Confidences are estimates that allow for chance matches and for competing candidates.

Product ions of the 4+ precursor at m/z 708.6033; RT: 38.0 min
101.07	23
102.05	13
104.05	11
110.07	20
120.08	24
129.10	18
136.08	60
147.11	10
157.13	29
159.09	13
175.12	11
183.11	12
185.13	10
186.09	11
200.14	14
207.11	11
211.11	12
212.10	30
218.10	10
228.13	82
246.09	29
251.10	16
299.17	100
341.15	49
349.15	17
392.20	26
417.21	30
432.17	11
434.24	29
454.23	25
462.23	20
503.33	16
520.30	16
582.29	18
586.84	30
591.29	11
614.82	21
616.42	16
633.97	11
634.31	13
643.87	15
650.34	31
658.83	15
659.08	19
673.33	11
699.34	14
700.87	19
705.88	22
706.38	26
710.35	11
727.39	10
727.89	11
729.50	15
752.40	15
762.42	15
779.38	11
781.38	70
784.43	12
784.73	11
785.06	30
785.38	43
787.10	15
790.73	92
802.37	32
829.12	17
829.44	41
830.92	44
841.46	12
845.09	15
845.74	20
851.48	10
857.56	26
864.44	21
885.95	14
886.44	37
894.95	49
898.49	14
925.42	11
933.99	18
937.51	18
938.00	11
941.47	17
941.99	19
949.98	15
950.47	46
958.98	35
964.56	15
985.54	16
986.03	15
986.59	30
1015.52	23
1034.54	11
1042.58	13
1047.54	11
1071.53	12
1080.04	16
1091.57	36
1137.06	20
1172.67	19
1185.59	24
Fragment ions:
- 147.11: y(1) +K
- 392.20: y(3) +NM
- 520.30: y(4) +K
- 706.38: y(5) +W
- 864.44: y(7) +SA
- 1034.54: y(9) +GI
- 1091.57: y(10) +G
- 614.82: y(11) 2+ +H
- 650.34: y(12) 2+ +A
- 781.38: y(14) 2+ +FD
- 830.92: y(15) 2+ +V
- 894.95: y(16) 2+ +Q
- 958.98: y(17) 2+ +Q
- 1015.52: y(18) 2+ +L
- 1080.04: y(19) 2+ +E
- 1137.06: y(20) 2+ +N
- 1185.59: y(21) 2+ +P
- 790.73: y(21) 3+
- 845.09: y(22) 3+ +Y
- 228.13: b(2) +IN
- 299.17: b(3) +A
- 462.23: b(4) +Y
- 673.33: b(6) +PN
- 802.37: b(7) +E
- 129.10: y(1)-H2O
- 699.34: y(13)-NH3 2+
- 885.95: y(16)-H2O 2+
- 886.44: y(16)-NH3 2+
- 949.98: y(17)-H2O 2+
- 950.47: y(17)-NH3 2+
- 1071.53: y(19)-NH3 2+
- 211.11: b(2)-NH3
- 200.14: a(2)
- 434.24: a(4)
- 186.09: int NA
- 212.10: int PN
- 341.15: int PNE
- 349.15: int NAY
- 454.23: int PNEL
- 582.29: int PNELQ
- 710.35: int PNELQQ
- 101.07: imm. Q
- 102.05: imm. E
- 104.05: imm. M
- 110.07: imm. H
- 120.08: imm. F
- 136.08: imm. Y
- 159.09: imm. W
Suggested sequence: INAYPNELQQVFDAHGGISAWKNMK - 0.99
Modified residues: none
Elemental formula: C127H191N35O37S
Calculated monoisotopic mass: 2830.3861 Da
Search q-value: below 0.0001
Species: Cellulophaga lytica
Precursor neutral mass: 2830.384 Da
Apparently also in the isolation window: MNWEQLLSLKR [z=2] - y(1) 175.12, b(2) 246.09, y(4) 503.33, y(5) 616.42, y(6) 729.50, y(7) 857.56, y(9) 1172.67

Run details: The study covers Cellulophaga lytica and Pseudosulfitobacter pseudonitzschiae. Recorded for this sample: material: cells from agar colonies; medium: RMAR agar (1.2% agar). Proteins were proteolysed with trypsin. These are HCD spectra acquired on Orbitrap Exploris 480.